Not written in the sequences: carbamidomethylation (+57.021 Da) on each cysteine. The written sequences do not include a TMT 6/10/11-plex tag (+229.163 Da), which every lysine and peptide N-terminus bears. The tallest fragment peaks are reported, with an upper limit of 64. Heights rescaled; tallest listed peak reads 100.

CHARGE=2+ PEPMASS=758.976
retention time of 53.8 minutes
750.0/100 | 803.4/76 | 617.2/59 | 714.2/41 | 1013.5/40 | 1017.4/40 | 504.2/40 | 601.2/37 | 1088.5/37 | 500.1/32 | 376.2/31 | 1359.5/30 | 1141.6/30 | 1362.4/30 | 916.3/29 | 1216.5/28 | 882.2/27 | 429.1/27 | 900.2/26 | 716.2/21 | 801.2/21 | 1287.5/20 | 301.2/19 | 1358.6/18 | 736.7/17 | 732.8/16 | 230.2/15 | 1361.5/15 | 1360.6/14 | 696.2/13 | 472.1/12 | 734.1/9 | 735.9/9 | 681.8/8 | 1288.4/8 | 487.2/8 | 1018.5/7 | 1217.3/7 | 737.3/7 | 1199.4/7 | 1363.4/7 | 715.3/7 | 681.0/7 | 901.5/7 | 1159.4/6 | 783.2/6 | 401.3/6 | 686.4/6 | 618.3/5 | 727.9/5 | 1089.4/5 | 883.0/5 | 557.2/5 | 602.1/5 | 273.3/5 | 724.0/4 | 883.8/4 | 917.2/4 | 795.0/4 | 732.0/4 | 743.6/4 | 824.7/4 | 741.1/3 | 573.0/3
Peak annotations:
| m/z | ion |
|---|---|
| 376.2 | y1 |
| 504.2 | y2 |
| 617.2 | y3 |
| 716.2 | y4 |
| 803.4 | y5 |
| 916.3 | y6 |
| 1017.4 | y7 |
| 1088.5 | y8 |
| 1216.5 | y9 |
| 301.2 | b1 |
| 429.1 | b2 |
| 500.1 | b3 |
| 601.2 | b4 |
| 714.2 | b5 |
| 801.2 | b6 |
| 900.2 | b7 |
| 1013.5 | b8 |
| 1141.6 | b9 |
| 487.2 | y2-NH3 |
| 1199.4 | y9-NH3 |
| 696.2 | b5-H2O |
| 783.2 | b6-H2O |
| 882.2 | b7-H2O |
| 472.1 | a3 |
| 573.0 | a4 |
| 750.0 | precursor-H2O++ |
| 602.1 | b4 M+1 |
| 618.3 | y3 M+1 |
| 715.3 | b5 M+1 |
| 917.2 | y6 M+1 |
| 1018.5 | y7 M+1 |
| 1089.4 | y8 M+1 |
| 1217.3 | y9 M+1 |
Hits: {"AQATISVLQK": "99%"}
PTMs: only the fixed ones
Molecular formula: C62[13C]8H123N15[15N]2O19
Monoisotopic mass: 1515.9390 Da
Matched intensity: 74%
Cleavages seen: 9 of 9
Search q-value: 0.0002
Protein: Neuroplastin (Nptn, P97300)
Position in protein: 138-147
Organism: Mus musculus
Neutral mass: 1515.937 Da

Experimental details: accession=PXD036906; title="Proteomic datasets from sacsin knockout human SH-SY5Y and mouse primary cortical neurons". The sample is from Mus musculus. For digestion, trypsin was used. The fragmentation method was CID. Fragments were measured at unit resolution, so match them within 0.5 m/z.